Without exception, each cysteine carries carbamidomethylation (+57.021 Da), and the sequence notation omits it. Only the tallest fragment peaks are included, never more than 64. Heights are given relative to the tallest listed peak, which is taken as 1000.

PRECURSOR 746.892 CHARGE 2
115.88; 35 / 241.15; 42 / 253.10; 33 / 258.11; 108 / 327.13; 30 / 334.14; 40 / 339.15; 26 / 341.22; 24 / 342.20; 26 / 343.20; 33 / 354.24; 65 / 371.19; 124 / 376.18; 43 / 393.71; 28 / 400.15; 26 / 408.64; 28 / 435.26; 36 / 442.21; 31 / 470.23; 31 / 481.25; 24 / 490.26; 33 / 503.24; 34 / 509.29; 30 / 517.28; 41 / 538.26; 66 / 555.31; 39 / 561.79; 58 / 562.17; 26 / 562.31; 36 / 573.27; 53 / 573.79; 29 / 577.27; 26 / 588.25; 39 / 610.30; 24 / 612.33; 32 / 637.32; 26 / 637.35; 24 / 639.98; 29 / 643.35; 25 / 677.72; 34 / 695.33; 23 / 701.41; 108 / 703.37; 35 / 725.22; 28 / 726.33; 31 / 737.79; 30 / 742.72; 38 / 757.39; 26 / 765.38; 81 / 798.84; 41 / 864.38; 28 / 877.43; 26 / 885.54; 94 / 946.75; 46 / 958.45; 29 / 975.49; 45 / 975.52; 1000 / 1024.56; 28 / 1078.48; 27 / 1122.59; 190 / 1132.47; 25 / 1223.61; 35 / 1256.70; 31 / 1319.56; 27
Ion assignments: 538.26 y4 | 637.32 y5 | 765.38 y6 | 975.52 y8 | 1122.59 y9 | 561.79 y9²⁺ | 258.11 b3 | 371.19 b4 | 343.20 a4 | 341.22 int. IQV | 376.18 int. VEF
Putative peptide: DAALFPIQVEFSR
Match probability: 99%
Also possible: none found
Mods: none
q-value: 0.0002

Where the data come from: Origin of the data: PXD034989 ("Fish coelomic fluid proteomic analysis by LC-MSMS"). enzyme=trypsin. The spectra were recorded on timsTOF Pro.